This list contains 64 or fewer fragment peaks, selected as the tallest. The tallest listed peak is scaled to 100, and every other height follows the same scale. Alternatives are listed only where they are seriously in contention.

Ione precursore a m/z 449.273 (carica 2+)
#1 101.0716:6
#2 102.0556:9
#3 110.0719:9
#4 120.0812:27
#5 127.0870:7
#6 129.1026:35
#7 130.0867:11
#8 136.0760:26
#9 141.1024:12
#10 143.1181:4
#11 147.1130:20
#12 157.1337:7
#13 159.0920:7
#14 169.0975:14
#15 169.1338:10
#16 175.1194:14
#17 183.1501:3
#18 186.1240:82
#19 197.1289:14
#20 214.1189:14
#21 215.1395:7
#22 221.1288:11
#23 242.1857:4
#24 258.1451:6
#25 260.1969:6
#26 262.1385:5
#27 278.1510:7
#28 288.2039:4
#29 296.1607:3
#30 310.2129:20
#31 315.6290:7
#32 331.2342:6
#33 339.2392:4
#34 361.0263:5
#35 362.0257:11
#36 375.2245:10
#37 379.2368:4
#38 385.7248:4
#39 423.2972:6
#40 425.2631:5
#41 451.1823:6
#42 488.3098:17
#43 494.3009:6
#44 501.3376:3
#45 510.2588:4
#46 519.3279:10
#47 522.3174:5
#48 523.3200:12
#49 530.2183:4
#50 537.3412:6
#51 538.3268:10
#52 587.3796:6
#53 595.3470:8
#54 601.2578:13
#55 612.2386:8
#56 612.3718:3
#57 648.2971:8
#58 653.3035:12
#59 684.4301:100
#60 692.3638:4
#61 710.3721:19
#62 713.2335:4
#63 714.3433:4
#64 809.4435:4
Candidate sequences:
  NVPVLLDK - 0.99
Bond coverage: 6 of 7
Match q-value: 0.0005
Protein: Fatty acyl CoA synthetase, putative (Tb10.70.4200, Q38BS1)
Location: 204-211
Taxon: Trypanosoma brucei
Precursor neutral mass: 896.531 Da
Explained peaks: 147.1130 is y1; 262.1385 is y2; 375.2245 is y3; 488.3098 is y4; 587.3796 is y5; 684.4301 is y6; 214.1189 is b2; 523.3200 is b5; 129.1026 is y1-H2O; 130.0867 is y1-NH3; 186.1240 is a2; 310.2129 is internal PVL; 423.2972 is internal PVLL; 538.3268 is internal PVLLD

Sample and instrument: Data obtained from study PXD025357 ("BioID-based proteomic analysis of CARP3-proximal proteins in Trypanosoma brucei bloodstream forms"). The sample was obtained from Trypanosoma brucei. Proteolysis: trypsin. The peptides were measured on Q Exactive. Peaks come from MaxQuant's processed lists, in which most multiply charged fragments are given as 1+.